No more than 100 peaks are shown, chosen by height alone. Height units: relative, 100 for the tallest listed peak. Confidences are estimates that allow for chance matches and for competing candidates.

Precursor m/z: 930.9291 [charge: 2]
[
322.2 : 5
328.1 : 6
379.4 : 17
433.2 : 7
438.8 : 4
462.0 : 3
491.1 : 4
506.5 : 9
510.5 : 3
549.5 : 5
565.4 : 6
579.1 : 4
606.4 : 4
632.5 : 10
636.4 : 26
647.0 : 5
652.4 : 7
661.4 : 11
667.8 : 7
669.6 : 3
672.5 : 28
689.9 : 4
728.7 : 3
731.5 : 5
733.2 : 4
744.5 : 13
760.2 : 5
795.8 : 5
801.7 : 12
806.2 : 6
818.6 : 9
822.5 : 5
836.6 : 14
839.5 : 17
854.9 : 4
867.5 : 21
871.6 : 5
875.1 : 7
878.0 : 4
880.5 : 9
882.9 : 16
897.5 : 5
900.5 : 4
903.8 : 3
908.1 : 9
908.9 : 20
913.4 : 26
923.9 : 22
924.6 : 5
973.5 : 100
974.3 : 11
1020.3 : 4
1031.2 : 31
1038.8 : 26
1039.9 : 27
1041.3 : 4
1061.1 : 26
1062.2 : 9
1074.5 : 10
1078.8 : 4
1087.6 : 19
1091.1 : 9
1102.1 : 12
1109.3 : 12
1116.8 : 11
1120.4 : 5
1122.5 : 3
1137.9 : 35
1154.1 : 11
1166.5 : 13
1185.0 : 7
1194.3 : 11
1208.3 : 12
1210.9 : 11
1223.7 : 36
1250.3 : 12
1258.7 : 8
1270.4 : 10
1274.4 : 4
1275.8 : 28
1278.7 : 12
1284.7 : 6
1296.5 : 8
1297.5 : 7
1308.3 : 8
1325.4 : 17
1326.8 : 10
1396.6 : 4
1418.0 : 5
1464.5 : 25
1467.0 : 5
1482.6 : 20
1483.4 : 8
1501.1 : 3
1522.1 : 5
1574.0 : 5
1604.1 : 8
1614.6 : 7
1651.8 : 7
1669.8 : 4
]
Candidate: TLYSADTADTWAWGFR, probability 0.99
Mods: none
Calculated monoisotopic mass: 1859.8479 Da
Precursor mass error: -2.3 ppm
Order not fixed by the main ion series: T1-D6, T7-A8, D9-T10, F15-R16
Identified fragments: 322.2 is y2 | 379.4 is y3 | 565.4 is y4 | 636.4 is y5 | 822.5 is y6 | 1038.8 is y8 | 1210.9 is y10 | 1278.7 is b12-18

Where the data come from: The analysed material came from Oryza sativa. Conditions of this sample: material: undifferentiated cultured cells; extract: tryptic digest; fraction: IEF fraction 1. The peptides result from digestion with trypsin. The mass spectrometer was LTQ Orbitrap. Expect fragment mass errors of up to 0.5 m/z.